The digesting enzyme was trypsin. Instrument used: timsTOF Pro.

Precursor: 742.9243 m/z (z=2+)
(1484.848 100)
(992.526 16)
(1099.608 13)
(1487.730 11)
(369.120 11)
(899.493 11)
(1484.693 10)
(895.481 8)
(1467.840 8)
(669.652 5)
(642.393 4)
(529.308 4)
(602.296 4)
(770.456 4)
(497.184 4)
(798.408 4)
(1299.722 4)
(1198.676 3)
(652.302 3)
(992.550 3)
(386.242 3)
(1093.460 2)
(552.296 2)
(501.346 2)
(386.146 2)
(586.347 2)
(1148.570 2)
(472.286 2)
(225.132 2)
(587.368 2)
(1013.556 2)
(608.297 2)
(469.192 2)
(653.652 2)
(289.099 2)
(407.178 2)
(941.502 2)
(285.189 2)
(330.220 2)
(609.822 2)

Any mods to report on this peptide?
Negative.

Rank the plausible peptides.
GKTVTVEQIGSPIR
Est. probability: 99%
Alternatives: none

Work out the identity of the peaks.
386.242: b4
472.286: y4
529.308: y5
642.393: y6
770.456: y7
899.493: y8
1013.556: b10
1099.608: y10
1198.676: y11
1299.722: y12
1484.848: precursor